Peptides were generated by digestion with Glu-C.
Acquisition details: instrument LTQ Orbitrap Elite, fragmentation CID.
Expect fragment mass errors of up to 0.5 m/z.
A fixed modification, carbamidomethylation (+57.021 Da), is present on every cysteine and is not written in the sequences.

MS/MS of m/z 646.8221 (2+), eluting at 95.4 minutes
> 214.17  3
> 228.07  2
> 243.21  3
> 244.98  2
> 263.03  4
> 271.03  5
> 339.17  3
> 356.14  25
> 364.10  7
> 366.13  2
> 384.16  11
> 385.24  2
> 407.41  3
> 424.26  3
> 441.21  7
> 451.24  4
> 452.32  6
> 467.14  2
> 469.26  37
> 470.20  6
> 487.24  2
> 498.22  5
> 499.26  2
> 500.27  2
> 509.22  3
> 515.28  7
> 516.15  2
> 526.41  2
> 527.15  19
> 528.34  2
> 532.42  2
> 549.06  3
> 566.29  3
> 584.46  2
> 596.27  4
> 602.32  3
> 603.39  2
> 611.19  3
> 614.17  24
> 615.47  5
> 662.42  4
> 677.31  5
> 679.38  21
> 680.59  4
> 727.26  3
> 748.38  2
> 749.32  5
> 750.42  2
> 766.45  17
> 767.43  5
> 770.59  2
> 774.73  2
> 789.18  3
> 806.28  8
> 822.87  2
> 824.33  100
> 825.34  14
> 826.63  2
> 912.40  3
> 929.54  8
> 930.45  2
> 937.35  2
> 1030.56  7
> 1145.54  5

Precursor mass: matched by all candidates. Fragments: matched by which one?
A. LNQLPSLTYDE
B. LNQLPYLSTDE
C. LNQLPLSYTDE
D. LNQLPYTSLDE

C = LNQLPLSYTDE. A count of matched b and y ions gives 12 for A, 13 for B, 16 for C and 10 for D.

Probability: 99%
Explained peaks:
- 228.07: b2+
- 244.98: y2-H2O+
- 263.03: y2+
- 339.17: b3-NH3+
- 356.14: b3+
- 364.10: y3+
- 441.21: a4+
- 451.24: b4-H2O+
- 452.32: b4-NH3+
- 469.26: b4+
- 470.20: b4+ 13C
- 509.22: y4-H2O+
- 527.15: y4+
- 528.34: y4+ 13C
- 566.29: b5+
- 596.27: y5-H2O+
- 614.17: y5+
- 662.42: b6-NH3+
- 679.38: b6+
- 727.26: y6+
- 748.38: b7-H2O+
- 749.32: b7-NH3+
- 750.42: b7-NH3+ 13C
- 766.45: b7+
- 767.43: b7+ 13C
- 806.28: y7-H2O+
- 824.33: y7+
- 825.34: y7+ 13C
- 912.40: b8-NH3+
- 929.54: b8+
- 930.45: b8+ 13C
- 1030.56: b9+
- 1145.54: b10+